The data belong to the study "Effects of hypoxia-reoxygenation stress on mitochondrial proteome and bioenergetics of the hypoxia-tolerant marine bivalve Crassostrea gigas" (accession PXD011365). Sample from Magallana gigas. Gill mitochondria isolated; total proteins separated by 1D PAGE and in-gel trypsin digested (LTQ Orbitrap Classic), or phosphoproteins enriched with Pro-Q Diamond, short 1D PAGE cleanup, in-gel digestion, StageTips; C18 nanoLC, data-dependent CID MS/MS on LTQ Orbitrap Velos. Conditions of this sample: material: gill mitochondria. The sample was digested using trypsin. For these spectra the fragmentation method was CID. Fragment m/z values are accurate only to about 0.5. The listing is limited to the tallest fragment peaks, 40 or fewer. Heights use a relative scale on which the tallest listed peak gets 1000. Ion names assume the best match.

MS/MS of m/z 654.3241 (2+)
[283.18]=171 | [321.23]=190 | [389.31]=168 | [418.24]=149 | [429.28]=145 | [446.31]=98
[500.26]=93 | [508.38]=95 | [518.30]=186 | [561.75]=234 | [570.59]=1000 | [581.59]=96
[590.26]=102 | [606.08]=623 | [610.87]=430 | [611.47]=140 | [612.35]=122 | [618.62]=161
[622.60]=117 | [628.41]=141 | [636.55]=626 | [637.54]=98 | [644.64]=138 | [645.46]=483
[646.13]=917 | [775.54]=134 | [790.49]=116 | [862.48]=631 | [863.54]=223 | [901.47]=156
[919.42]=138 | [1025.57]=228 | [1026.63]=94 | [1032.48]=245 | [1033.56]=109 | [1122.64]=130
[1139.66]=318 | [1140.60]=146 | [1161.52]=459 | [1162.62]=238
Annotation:
mz,ion
389.31,y3
518.30,y4
775.54,y6
862.48,y7
1025.57,y8
1139.66,y9
570.59,y9(2+)
606.08,y10(2+)
283.18,b3
446.31,b4
790.49,b7
919.42,b8
1032.48,b9
1161.52,b10
500.26,y4-H2O
628.41,y5-H2O
429.28,b4-NH3
901.47,b8-H2O
418.24,a4
645.46,precursor-H2O(2+)
863.54,y7+i
1026.63,y8+i
1033.56,b9+i
1140.60,y9+i
1162.62,b10+i
Proposed sequence: PANYSEKELEK, almost certain, 99%
Formula: C57H90N14O21; Calculated mass: 1306.6405 Da; Intensity explained: 64%; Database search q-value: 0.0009; Cleavage: one end was not made by the enzyme; Order not fixed by the main ion series: E6-K7